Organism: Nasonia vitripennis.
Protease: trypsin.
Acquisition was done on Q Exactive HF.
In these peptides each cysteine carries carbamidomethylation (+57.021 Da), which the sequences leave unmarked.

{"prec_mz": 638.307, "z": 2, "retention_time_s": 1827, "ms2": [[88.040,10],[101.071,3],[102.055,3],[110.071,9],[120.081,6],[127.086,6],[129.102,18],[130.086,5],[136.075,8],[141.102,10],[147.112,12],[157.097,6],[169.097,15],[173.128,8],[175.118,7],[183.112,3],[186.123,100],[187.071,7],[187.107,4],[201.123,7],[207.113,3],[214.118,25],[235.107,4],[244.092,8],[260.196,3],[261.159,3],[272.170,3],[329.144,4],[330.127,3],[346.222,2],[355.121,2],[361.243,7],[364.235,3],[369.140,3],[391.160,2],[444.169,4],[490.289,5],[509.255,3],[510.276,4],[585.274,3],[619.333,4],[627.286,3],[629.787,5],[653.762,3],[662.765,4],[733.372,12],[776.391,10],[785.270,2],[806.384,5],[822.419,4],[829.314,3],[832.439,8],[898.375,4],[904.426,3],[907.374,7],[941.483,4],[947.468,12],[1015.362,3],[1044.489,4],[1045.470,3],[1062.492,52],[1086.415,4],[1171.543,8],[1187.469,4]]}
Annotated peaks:
| m/z | ion |
|---|---|
| 147.112 | y1 +K |
| 260.196 | y2 +I |
| 361.243 | y3 +T |
| 490.289 | y4 +E |
| 619.333 | y5 +E |
| 733.372 | y6 +N |
| 832.439 | y7 +V |
| 947.468 | y8 +D |
| 1062.492 | y9 +D |
| 214.118 | b2 +NV |
| 329.144 | b3 +D |
| 444.169 | b4 +D |
| 129.102 | y1-H2O |
| 130.086 | y1-NH3 |
| 1044.489 | y9-H2O |
| 1045.470 | y9-NH3 |
| 186.123 | a2 |
| 629.787 | p-NH3++ |
| 244.092 | internal-NE |
| 330.127 | internal-VDD |
| 88.040 | immonium D |
| 102.055 | immonium E |
Leading candidate: NVDDVNEETIK (0.99)
PTMs: none
Molecular formula: C52H86N14O23
Theoretical neutral mass: 1274.5990 Da
Matched intensity: 60%